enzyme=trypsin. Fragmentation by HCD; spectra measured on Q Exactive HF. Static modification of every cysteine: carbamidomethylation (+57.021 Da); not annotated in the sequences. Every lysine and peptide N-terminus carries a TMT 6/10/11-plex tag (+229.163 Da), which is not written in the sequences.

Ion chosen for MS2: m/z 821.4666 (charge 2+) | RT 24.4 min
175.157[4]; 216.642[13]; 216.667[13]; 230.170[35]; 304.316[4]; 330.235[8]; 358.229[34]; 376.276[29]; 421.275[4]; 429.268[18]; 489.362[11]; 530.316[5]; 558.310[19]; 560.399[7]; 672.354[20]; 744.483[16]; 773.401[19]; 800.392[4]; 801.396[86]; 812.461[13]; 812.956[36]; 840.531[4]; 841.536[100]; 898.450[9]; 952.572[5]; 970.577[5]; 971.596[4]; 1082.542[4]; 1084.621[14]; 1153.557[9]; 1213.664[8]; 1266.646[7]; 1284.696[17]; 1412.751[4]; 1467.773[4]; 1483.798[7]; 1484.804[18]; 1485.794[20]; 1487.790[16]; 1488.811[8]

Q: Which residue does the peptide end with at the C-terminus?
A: Lysine, symbol K.

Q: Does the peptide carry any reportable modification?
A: No modification to report.

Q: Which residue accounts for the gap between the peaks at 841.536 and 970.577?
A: The residue mass of glutamate (E) is 129.043, which matches the gap of 129.041.

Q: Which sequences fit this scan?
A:
1) QAENEPPSALK (99%)

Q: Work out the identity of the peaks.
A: 376.28 -> y1 +K; 489.36 -> y2 +L; 560.40 -> y3 +A; 744.48 -> y5 +PS; 841.54 -> y6 +P; 421.28 -> y6^2; 970.58 -> y7 +E; 1084.62 -> y8 +N; 1213.66 -> y9 +E; 1284.70 -> y10 +A; 358.23 -> b1 +Q; 429.27 -> b2 +A; 558.31 -> b3 +E; 672.35 -> b4 +N; 801.40 -> b5 +E; 898.45 -> b6 +P; 1082.54 -> b8 +PS; 1153.56 -> b9 +A; 1266.65 -> b10 +L; 952.57 -> y7-H2O; 330.24 -> a1; 530.32 -> a3; 773.40 -> a5; 812.46 -> precursor-H2O^2; 812.96 -> precursor-NH3^2; 230.17 -> intact tag

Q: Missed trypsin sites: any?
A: Count: 0.

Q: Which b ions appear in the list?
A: b1, b2, b3, b4, b5, b6, b8, b9 and b10.